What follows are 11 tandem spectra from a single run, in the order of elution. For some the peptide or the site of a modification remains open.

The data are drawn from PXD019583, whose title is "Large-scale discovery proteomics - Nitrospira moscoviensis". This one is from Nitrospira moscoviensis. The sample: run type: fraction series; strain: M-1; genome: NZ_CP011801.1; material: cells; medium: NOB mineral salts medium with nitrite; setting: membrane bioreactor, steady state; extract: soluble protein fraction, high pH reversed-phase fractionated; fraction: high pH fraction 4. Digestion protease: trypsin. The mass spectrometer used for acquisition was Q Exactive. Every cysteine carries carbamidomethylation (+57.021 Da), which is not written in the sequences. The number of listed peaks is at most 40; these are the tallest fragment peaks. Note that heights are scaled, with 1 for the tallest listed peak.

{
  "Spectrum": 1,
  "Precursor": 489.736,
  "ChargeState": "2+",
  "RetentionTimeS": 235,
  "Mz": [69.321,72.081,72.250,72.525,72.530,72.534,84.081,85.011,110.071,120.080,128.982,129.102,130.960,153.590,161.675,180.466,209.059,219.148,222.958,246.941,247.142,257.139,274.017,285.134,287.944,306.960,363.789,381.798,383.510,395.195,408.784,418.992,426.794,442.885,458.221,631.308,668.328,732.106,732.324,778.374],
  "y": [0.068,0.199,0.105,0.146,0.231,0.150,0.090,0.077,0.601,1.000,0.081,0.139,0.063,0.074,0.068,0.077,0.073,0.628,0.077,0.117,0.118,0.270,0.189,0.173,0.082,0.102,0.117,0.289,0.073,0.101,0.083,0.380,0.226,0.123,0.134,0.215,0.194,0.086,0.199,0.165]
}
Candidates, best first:
1. FVAEHTM(ox)K: medium
What each peak is: 72.081 immonium V, 84.081 immonium K-NH3, 110.071 immonium H, 120.080 immonium F, 129.102 y(1)-H2O, 219.148 a(2), 247.142 b(2), 395.195 y(3), 732.324 y(6)

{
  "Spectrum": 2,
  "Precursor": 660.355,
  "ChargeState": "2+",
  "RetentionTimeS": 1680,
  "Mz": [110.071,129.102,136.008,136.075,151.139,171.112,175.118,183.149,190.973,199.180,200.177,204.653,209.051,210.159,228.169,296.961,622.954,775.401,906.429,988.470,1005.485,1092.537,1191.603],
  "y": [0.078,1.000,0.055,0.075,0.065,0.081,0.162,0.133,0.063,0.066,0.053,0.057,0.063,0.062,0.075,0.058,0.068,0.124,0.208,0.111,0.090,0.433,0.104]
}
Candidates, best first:
1. KVSVMSQANSLR: fairly high
What each peak is: 175.118 y(1), 200.177 a(2), 210.159 b(2)-H2O, 228.169 b(2), 775.401 y(7), 906.429 y(8), 988.470 y(9)-NH3, 1092.537 y(10), 1191.603 y(11)

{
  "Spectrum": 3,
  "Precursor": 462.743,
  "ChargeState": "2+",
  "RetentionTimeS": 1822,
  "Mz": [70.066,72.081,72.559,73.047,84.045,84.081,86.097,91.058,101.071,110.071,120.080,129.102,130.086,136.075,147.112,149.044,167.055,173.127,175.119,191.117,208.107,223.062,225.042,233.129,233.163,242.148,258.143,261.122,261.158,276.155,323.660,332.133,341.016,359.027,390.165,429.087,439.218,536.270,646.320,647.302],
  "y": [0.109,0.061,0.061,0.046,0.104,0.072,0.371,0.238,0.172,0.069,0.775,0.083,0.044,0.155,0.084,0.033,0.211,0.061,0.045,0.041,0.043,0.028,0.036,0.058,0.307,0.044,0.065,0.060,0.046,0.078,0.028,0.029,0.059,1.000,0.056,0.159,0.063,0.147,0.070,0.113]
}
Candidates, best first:
1. FLQPYEK: high
What each peak is: 70.066 immonium P, 84.045 immonium E-H2O, 84.081 immonium K-NH3, 86.097 immonium L/I, 101.071 immonium Q, 120.080 immonium F, 129.102 y(1)-H2O, 130.086 y(1)-NH3, 136.075 immonium Y, 147.112 y(1), 233.129 int(PY-CO), 233.163 a(2), 242.148 int(LQ), 258.143 y(2)-H2O, 261.122 int(PY), 261.158 b(2), 276.155 y(2), 323.660 y(5)-H2O²⁺, 390.165 int(PYE), 439.218 y(3), 536.270 y(4), 646.320 y(5)-H2O, 647.302 y(5)-NH3

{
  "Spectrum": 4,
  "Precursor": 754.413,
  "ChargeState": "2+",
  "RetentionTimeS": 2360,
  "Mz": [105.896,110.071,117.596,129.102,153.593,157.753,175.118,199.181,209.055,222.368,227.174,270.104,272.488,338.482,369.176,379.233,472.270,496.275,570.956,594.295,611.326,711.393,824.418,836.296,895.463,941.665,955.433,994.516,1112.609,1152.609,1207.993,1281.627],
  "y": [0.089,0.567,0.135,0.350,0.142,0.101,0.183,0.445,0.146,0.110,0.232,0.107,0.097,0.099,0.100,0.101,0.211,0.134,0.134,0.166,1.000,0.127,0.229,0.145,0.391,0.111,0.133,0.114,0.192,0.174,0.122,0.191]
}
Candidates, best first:
1. LIEGTVANVPPQGGR: fairly high
What each peak is: 175.118 y(1), 199.181 a(2), 227.174 b(2), 496.275 b(5)-H2O, 594.295 y(6)-NH3, 611.326 y(6), 895.463 y(9), 1152.609 y(12)

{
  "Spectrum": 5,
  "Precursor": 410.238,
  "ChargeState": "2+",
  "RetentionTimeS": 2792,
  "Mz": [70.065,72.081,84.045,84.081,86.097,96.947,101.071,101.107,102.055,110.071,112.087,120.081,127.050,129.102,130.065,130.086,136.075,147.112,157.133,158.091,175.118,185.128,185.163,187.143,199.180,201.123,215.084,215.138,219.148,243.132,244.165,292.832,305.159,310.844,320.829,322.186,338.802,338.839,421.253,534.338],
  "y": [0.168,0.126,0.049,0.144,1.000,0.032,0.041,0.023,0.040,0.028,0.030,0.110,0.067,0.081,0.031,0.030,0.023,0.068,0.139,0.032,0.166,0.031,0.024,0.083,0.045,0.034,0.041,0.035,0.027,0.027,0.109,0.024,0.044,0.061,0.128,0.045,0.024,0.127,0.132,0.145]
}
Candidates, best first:
1. GDIIVFR: high
What each peak is: 72.081 immonium V, 86.097 immonium L/I, 112.087 immonium R-NH3, 120.081 immonium F, 158.091 y(1)-NH3, 175.118 y(1), 305.159 y(2)-NH3, 322.186 y(2), 421.253 y(3), 534.338 y(4)

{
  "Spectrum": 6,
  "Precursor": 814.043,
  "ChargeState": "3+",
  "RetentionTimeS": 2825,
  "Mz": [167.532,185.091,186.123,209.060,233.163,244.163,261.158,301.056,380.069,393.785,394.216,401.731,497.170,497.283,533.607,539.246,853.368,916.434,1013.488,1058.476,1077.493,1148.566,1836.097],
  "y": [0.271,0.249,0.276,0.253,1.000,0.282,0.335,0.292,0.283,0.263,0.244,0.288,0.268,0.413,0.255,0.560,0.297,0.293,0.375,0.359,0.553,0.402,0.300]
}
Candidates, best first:
1. IFDTTLRDGEQSPGASM(ox)NVEEK: low
What each peak is: 233.163 a(2), 261.158 b(2), 539.246 y(10)²⁺, 916.434 y(9)-CH4SO, 1013.488 y(10)-CH4SO, 1077.493 y(10), 1148.566 b(10)

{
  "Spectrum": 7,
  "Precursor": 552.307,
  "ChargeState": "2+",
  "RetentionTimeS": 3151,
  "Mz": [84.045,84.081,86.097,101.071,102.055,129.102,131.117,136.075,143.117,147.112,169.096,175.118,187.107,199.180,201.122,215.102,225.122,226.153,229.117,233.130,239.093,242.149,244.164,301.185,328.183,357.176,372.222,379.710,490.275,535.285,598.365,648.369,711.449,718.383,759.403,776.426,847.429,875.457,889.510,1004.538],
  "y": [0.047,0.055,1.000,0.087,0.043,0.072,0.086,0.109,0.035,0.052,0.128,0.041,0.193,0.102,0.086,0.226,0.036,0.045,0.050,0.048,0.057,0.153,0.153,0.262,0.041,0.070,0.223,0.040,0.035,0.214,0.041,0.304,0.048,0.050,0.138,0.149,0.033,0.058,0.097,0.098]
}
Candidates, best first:
1. VDLQLYAGPK: high
What each peak is: 84.045 immonium Q-NH3, 84.081 immonium K-NH3, 86.097 immonium L/I, 101.071 immonium Q, 129.102 y(1)-H2O, 136.075 immonium Y, 147.112 y(1), 187.107 a(2), 201.122 int(DL-CO), 215.102 b(2), 226.153 y(2)-H2O, 229.117 int(DL), 242.149 int(LQ), 244.164 y(2), 301.185 y(3), 328.183 b(3), 357.176 int(DLQ), 372.222 y(4), 535.285 y(5), 648.369 y(6), 759.403 y(7)-NH3, 776.426 y(7), 889.510 y(8), 1004.538 y(9)

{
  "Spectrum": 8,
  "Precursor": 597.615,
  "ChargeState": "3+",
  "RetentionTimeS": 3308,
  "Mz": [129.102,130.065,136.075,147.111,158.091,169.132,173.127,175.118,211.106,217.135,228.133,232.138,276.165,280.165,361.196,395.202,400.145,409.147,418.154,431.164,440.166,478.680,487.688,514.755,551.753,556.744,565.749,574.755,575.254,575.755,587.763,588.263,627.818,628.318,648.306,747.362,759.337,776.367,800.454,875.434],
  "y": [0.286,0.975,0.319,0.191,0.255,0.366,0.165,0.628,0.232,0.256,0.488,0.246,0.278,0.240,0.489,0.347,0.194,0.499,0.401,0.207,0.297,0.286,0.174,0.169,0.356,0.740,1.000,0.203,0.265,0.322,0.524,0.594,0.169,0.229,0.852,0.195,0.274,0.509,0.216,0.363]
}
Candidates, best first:
1. VQENMSAGVVQGTEWR: fairly high
What each peak is: 158.091 y(1)-NH3, 175.118 y(1), 211.106 b(2)-NH3, 228.133 b(2), 361.196 y(2), 648.306 y(5), 759.337 y(6)-NH3, 776.367 y(6), 875.434 y(7)

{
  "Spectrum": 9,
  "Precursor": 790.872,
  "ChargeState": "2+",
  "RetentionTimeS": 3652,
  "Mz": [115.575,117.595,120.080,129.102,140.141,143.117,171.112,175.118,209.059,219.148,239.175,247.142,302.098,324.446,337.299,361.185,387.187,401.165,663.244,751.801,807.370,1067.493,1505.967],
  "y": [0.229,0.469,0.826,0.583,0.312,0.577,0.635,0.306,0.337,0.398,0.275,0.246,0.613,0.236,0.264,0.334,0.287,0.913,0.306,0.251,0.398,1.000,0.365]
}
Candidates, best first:
1. VADDIPYGGGAGMVMK: fairly high
What each peak is: 129.102 y(1)-H2O, 143.117 a(2), 171.112 b(2), 302.098 int(ADD), 401.165 b(4), 807.370 y(9), 1067.493 y(11)

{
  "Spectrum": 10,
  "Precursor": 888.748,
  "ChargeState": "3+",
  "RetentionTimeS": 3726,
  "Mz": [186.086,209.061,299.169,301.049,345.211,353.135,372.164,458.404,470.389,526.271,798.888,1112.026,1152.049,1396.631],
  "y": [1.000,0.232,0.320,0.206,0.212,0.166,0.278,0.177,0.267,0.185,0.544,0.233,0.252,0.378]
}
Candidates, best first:
1. GQIITM(ox)TCPHIGNYGVTAEDVESR: low
What each peak is: 186.086 b(2), 299.169 b(3), 1396.631 y(13)

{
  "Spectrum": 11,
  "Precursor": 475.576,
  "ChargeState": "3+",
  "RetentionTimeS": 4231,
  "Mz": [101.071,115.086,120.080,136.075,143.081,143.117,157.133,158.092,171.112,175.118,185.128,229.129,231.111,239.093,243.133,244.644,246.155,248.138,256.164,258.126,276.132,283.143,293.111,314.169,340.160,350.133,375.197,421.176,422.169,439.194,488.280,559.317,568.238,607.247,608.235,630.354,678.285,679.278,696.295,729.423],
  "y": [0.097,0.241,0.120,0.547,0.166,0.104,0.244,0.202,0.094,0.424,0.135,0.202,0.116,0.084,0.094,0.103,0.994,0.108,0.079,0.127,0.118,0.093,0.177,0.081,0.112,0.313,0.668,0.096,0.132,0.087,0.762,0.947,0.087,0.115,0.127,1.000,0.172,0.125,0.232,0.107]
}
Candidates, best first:
1. QFYEGAVAALEAR: high
What each peak is: 101.071 a(1), 115.086 int(AA-CO), 120.080 immonium F, 136.075 immonium Y, 143.081 int(AA), 143.117 int(AV-CO), 157.133 int(AL-CO), 158.092 y(1)-NH3, 171.112 int(AV), 175.118 y(1), 185.128 int(AL), 229.129 y(2)-NH3, 243.133 int(LE), 244.644 y(4)²⁺, 246.155 y(2), 248.138 a(2), 256.164 int(AAL), 258.126 b(2)-H2O, 276.132 b(2), 293.111 int(YE), 314.169 int(ALE), 350.133 int(YEG), 375.197 y(3), 422.169 b(3)-NH3, 439.194 b(3), 488.280 y(4), 559.317 y(5), 568.238 b(4), 607.247 b(5)-H2O, 608.235 b(5)-NH3, 630.354 y(6), 678.285 b(6)-H2O, 696.295 b(6), 729.423 y(7)